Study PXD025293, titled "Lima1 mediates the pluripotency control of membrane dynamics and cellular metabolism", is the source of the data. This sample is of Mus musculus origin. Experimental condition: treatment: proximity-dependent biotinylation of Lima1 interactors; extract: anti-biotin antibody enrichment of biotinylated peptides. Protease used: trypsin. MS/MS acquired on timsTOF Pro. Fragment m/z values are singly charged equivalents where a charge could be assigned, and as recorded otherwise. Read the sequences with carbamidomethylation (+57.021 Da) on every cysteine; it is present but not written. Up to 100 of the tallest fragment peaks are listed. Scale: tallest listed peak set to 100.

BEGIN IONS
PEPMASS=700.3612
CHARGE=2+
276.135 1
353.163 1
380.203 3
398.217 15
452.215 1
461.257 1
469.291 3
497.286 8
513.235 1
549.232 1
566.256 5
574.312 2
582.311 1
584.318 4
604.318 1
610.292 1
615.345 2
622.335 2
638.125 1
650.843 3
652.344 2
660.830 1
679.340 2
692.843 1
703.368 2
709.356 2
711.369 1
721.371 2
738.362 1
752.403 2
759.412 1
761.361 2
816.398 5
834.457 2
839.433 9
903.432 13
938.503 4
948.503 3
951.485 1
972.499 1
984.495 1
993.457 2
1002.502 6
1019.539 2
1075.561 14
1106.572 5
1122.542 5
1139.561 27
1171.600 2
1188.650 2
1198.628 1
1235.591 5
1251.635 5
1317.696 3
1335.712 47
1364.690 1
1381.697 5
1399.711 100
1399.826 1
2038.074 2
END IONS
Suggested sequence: FIHVSHLNASM(ox)K
Conf.: 99%
Modifications: oxidation on M11 | Calculated mass: 1398.7078 Da | Explained intensity: 72% | Bond coverage: 9 of 11 | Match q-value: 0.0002 | Protein match: NADH dehydrogenase [ubiquinone] 1 alpha subcomplex subunit 9, mitochondrial (Ndufa9, Q9DC69) | Location: 164-175 | Organism: Mus musculus | Precursor neutral mass: 1398.708 Da | Residues whose order the peaks leave open: F1-I2, M11-K12
Fragment assignments: 276.135 -> y2-H2O | 380.203 -> b3-H2O | 398.217 -> b3 | 452.215 -> y4 | 469.291 -> a4 | 497.286 -> b4 | 549.232 -> y5-NH3 | 566.256 -> y5 | 584.318 -> b5 | 615.345 -> y6-CH4SO | 679.340 -> y6 | 703.368 -> b6-H2O | 721.371 -> b6 | 752.403 -> y7-CH4SO | 816.398 -> y7 | 834.457 -> b7 | 839.433 -> y8-CH4SO | 903.432 -> y8 | 938.503 -> y9-CH4SO | 948.503 -> b8 | 984.495 -> y9-H2O | 1002.502 -> y9 | 1019.539 -> b9 | 1075.561 -> y10-CH4SO | 1106.572 -> b10 | 1122.542 -> y10-NH3 | 1139.561 -> y10 | 1188.650 -> y11-CH4SO | 1235.591 -> b11-H2O | 1399.711 -> precursor